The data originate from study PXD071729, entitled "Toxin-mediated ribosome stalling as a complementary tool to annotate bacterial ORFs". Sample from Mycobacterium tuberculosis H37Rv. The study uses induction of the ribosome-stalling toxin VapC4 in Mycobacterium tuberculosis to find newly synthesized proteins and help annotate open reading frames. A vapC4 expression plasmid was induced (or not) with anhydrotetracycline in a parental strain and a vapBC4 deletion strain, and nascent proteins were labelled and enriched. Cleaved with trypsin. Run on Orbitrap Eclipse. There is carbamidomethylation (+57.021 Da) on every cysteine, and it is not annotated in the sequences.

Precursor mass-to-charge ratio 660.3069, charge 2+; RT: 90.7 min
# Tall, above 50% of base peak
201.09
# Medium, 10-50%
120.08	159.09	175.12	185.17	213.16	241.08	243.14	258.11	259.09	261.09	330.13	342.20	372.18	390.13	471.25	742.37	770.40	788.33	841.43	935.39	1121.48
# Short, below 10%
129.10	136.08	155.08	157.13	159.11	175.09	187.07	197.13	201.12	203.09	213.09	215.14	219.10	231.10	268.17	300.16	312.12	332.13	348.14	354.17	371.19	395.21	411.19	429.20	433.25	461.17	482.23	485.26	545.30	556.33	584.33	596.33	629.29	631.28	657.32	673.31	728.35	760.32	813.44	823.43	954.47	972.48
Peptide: VLEELGEAMEEA
Posterior probability: 0.99
Mods: none
Molecular formula: C55H90N12O23S
Protein match: Uncharacterized protein (Rv0424c, P96270)
Position in protein: 80-91
Species: Mycobacterium tuberculosis
Observed mass: 1318.599 Da
Residues whose order the peaks leave open: V1-L2, G6-E7, E11-A12
Assigned peaks: y2 = 219.10, y3 = 348.14, b2 = 213.16, b3 = 342.20, b4 = 471.25, b5 = 584.33, b7 = 770.40, b8 = 841.43, b9 = 972.48, y2-H2O = 201.09, y3-H2O = 330.13, y4-H2O = 461.17, b8-H2O = 823.43, b9-H2O = 954.47, a2 = 185.17, a5 = 556.33, a8 = 813.44, GEA internal = 258.11, ELG internal = 300.16, EAM internal = 332.13, LEE-H2O internal = 354.17, LGEA internal = 371.19, LEE internal = 372.18, MEE internal = 390.13, EELG internal = 429.20, LEEL internal = 485.26